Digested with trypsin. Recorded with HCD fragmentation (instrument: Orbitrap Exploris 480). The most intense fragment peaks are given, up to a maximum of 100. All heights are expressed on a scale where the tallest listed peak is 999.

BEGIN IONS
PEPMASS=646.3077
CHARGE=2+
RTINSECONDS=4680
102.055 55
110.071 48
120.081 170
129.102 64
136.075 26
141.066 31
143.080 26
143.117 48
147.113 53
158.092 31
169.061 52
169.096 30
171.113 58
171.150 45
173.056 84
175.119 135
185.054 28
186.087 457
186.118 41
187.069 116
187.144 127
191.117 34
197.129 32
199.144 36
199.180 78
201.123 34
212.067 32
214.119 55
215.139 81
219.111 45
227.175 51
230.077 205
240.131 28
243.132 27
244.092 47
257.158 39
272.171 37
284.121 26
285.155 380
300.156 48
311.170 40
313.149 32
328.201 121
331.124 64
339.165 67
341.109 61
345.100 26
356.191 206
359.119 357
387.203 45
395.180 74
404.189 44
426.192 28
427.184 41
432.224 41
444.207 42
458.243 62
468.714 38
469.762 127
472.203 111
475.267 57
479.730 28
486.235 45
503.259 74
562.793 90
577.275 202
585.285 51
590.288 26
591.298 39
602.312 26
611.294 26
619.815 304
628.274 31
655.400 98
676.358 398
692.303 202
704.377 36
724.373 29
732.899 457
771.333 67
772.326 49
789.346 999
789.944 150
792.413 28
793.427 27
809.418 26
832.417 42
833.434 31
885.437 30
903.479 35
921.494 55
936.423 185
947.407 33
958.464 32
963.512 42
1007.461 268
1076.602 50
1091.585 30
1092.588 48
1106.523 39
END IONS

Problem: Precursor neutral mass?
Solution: (m/z − 1.00728) × 2 = 1290.601 Da.

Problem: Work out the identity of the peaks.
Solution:
- 175.119: y1 +R
- 577.275: y5
- 692.303: y6 +N(deam)
- 789.346: y7 +P
- 395.180: y7 2+
- 936.423: y8 +F
- 468.714: y8 2+
- 1007.461: y9 +A
- 1106.523: y10 +V
- 186.087: b2 +AN
- 285.155: b3 +V
- 356.191: b4 +A
- 503.259: b5 +F
- 772.326: y7-NH3
- 169.061: b2-NH3
- 339.165: b4-NH3
- 486.235: b5-NH3
- 158.092: a2
- 257.158: a3
- 475.267: a5
- 143.117: internal-VA-CO
- 171.113: internal-VA
- 173.056: internal-N(deam)G
- 191.117: internal-AF-CO
- 214.119: internal-NV
- 219.111: internal-AF
- 432.224: internal-NVAF
- 120.081: imm(F)

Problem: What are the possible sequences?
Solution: ANVAFPN(deam)GMVDR
Confidence in the match: firm
Not ruled out: none found

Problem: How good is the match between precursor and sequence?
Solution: The computed m/z is 646.3086; the error is therefore -1.4 ppm.

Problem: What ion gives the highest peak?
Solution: The peak at m/z 789.346 is y7: the last 7 residues (PNGMVDR), charge 1+.